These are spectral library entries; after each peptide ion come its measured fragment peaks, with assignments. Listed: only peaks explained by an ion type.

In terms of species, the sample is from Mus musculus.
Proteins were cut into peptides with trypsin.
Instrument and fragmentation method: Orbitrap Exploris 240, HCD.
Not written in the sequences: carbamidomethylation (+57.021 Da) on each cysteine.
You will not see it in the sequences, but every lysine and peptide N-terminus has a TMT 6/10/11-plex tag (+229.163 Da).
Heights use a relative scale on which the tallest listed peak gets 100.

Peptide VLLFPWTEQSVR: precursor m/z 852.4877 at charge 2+
120.081 / 30 = Imm-F
158.092 / 7 = y1-NH3
159.092 / 8 = Imm-W
175.119 / 30 = y1
230.170 / 100 = cleaved tag
284.140 / 5 = internal-PW
301.244 / 30 = a1
329.238 / 45 = b1
414.328 / 6 = a2
442.323 / 42 = b2
489.277 / 12 = y4
527.413 / 6 = a3
555.406 / 45 = b3
674.480 / 8 = a4
702.475 / 35 = b4
781.523 / 6 = b5-H2O
985.476 / 6 = y8-NH3
1002.500 / 41 = y8
1149.569 / 24 = y9
1262.651 / 23 = y10
1375.736 / 30 = y11
Assignment confidence: high, 99%

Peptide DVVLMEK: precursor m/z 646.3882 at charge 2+
199.144 / 2 = internal-VV
230.170 / 90 = cleaved tag
312.227 / 2 = internal-VVL
345.197 / 97 = b1
376.275 / 53 = y1
416.271 / 33 = a2
444.265 / 84 = b2
487.306 / 4 = y2-H2O
505.318 / 39 = y2
515.338 / 16 = a3
543.333 / 100 = b3
628.422 / 10 = a4
636.358 / 57 = y3
656.417 / 75 = b4
749.442 / 66 = y4
759.462 / 3 = a5
787.457 / 33 = b5
848.510 / 46 = y5
888.505 / 4 = a6
916.501 / 27 = b6
947.578 / 31 = y6
Assignment confidence: high, 99%

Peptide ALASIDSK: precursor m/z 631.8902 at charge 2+
230.170 / 100 = cleaved tag
273.212 / 16 = a1
301.207 / 41 = b1
376.276 / 24 = y1
386.297 / 7 = a2
414.291 / 28 = b2
457.335 / 3 = a3
463.308 / 61 = y2
485.329 / 22 = b3
572.361 / 19 = b4
578.335 / 22 = y3
622.886 / 5 = prec-H2O++
657.451 / 4 = a5
667.436 / 4 = b5-H2O
685.446 / 9 = b5
691.421 / 8 = y4
778.451 / 23 = y5
800.472 / 41 = b6
849.488 / 26 = y6
887.507 / 7 = b7
962.575 / 19 = y7
Assignment confidence: high, 99%

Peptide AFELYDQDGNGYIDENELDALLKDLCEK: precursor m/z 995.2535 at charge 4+
120.081 / 26 = Imm-F
136.075 / 84 = Imm-Y
230.170 / 52 = cleaved tag
244.092 / 20 = internal-DQ
301.207 / 13 = b1
359.119 / 11 = internal-DQD
376.275 / 30 = y1
448.275 / 12 = b2
505.318 / 10 = y2
577.317 / 64 = b3
625.861 / 18 = y6++
665.348 / 24 = y3
682.404 / 19 = y7++
690.401 / 100 = b4
738.945 / 13 = y8++
774.463 / 56 = y9++
778.431 / 30 = y4
825.469 / 12 = a5
831.977 / 29 = y10++
853.465 / 67 = b5
888.519 / 29 = y11++
893.457 / 21 = y5
953.040 / 15 = y12++
968.491 / 68 = b6
1010.062 / 23 = y13++
1066.077 / 13 = y14-NH3++
1074.584 / 19 = y14++
1096.547 / 21 = b7
1123.588 / 11 = y15-NH3++
1132.096 / 53 = y15++
1188.640 / 40 = y16++
1211.577 / 26 = b8
1250.716 / 10 = y6
1268.595 / 9 = b9
1363.801 / 10 = y7
1439.664 / 15 = b11
Assignment confidence: high, 99%